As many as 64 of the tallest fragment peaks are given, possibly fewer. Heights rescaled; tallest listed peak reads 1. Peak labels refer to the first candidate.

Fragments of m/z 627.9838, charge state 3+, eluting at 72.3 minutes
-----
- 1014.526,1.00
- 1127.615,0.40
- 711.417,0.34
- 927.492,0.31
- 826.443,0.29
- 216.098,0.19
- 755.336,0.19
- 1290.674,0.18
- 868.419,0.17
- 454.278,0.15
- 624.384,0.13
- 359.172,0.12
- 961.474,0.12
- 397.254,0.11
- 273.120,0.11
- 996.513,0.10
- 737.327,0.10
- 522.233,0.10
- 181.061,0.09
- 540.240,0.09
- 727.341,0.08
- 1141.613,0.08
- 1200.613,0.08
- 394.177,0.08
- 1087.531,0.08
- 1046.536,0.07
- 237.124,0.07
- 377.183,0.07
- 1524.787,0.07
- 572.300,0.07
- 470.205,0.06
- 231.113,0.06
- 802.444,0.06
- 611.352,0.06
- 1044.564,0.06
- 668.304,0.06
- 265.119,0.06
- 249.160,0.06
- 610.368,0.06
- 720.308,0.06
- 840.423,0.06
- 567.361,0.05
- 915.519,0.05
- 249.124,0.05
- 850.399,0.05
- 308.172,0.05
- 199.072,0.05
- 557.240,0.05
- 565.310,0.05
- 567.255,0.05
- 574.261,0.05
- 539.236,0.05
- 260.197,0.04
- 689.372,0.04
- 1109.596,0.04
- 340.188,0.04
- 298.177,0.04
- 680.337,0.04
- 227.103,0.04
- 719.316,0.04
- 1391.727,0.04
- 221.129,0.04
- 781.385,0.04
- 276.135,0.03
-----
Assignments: 199.072 b2-NH3 | 216.098 b2 | 221.129 internal-FT-CO | 231.113 internal-FT-H2O | 237.124 internal-TY-CO | 249.124 internal-FT | 260.197 y2 | 265.119 internal-TY | 273.120 b3 | 276.135 internal-GAF | 308.172 internal-LGH | 377.183 internal-GAFT | 397.254 y3 | 454.278 y4 | 567.361 y5 | 574.261 b6-H2O | 624.384 y6 | 711.417 y7 | 727.341 a7 | 737.327 b7-H2O | 755.336 b7 | 826.443 y8 | 840.423 a8 | 868.419 b8 | 927.492 y9 | 996.513 y10-H2O | 1014.526 y10 | 1109.596 y11-H2O | 1127.615 y11 | 1290.674 y12 | 1391.727 y13
Best hit: SQGAFTYISTDSGLGHIK (confident, 99%)
Mods: none
Elemental formula: C83H128N22O28
Share of listed intensity explained: 69%
Observed mass: 1880.930 Da
Peptide ends: one end was not made by the enzyme

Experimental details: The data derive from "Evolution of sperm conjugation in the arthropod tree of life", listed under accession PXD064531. For digestion, trypsin was used. Instrument: Orbitrap Fusion Lumos.